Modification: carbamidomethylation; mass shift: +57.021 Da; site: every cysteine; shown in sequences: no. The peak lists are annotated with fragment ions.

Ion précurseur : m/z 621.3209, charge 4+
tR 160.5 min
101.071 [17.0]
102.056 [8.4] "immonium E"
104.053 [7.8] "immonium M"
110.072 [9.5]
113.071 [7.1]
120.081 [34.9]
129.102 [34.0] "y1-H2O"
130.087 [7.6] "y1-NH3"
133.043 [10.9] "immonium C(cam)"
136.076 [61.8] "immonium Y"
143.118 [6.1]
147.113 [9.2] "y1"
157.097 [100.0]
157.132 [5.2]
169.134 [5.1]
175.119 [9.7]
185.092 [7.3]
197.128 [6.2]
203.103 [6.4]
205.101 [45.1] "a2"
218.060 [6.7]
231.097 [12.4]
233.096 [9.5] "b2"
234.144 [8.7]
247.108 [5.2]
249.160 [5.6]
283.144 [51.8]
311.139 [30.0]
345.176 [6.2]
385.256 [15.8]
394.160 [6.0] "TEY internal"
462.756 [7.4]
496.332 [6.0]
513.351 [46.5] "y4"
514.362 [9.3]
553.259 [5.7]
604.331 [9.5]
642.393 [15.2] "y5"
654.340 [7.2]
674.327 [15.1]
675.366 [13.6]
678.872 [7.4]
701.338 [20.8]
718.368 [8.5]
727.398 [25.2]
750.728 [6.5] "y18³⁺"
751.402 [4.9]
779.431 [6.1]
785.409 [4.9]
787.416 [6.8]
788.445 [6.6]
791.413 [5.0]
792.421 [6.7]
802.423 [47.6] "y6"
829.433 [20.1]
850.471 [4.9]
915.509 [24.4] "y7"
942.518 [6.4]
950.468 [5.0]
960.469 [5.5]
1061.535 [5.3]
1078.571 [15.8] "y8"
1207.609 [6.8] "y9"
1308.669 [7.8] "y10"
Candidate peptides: {"TMGCIRVDKITEYLCEPLRK": "99%"}
Modifications: only the fixed ones; Elemental formula: C106H180N30O32S3; Theoretical neutral mass: 2481.2542 Da; Error: +0.1 ppm

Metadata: Taxonomy: Homo sapiens. Sample details: material: peripheral blood mononuclear cells; treatment: inflammatory stimulation; extract: cytoplasmic protein fraction; method: Q Exactive, shotgun LC-MS/MS. The proteins were cleaved with trypsin. Fragmentation method: HCD.